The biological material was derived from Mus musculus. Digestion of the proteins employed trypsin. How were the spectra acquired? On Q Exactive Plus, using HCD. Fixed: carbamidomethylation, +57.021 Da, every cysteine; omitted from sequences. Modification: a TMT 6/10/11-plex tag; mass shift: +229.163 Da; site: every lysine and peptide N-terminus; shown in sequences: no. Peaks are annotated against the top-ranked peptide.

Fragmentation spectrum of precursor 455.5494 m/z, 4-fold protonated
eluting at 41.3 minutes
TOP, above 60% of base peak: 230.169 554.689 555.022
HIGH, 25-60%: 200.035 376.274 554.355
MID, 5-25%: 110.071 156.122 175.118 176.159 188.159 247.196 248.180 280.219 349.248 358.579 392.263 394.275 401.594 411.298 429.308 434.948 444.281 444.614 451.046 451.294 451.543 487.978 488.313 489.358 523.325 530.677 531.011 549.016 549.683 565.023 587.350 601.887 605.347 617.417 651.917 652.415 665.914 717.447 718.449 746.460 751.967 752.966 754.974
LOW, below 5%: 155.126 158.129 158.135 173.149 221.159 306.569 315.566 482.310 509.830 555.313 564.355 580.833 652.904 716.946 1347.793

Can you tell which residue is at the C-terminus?
Lysine (K)

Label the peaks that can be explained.
376.274 (y1 +K); 489.358 (y2 +L); 617.417 (y3 +Q); 746.460 (y4 +E); 315.566 (b2(3+) +KK); 358.579 (b3(3+) +E); 601.887 (b4(2+) +E); 401.594 (b4(3+)); 665.914 (b5(2+) +Q); 444.281 (b5(3+)); 451.046 (precursor-18(4+)); 451.294 (precursor-17(4+)); 230.169 (cleaved tag); 444.614 (b5(3+) isotope); 451.543 (precursor-17(4+) isotope)

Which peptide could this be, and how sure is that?
KKEEQLK
Conf.: very likely